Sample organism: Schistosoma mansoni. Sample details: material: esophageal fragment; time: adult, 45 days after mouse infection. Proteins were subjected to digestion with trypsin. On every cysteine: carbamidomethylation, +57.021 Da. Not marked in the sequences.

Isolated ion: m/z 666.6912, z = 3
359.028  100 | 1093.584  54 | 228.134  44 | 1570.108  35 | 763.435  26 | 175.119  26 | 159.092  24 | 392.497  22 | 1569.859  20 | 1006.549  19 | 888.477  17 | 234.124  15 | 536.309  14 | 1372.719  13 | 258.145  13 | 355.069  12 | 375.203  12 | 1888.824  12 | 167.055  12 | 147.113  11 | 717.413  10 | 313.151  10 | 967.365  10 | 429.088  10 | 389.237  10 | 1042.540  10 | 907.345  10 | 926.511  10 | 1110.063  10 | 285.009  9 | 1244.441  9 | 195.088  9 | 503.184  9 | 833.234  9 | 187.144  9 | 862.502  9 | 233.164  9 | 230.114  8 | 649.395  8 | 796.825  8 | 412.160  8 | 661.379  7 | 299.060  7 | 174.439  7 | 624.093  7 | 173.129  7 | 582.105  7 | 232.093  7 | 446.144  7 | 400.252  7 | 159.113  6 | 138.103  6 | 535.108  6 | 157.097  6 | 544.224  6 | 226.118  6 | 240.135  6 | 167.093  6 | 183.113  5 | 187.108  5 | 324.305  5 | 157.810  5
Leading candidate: INFSTQTISGSVNIFLEK
Reliability: confident
PTMs: none
Formula: C90H144N22O29
Mass error: +2.4 ppm
Intensity explained: 27%
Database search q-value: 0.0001
Protein: Leukotriene A4 hydrolase (M01 family) (G4M023)
Residues: 27-44
Organism: Schistosoma mansoni
Stretches of unproven order: I1-N2, S4-I8, G10-S11, L16-E17
Peak annotations: 1093.58 y10, 228.13 b2, 763.44 y6, 1006.55 y9, 536.31 y4, 258.15 y2-H2O, 375.20 b3, 147.11 y1, 389.24 y3, 862.50 y7, 649.40 y5, 232.09 internal-SGS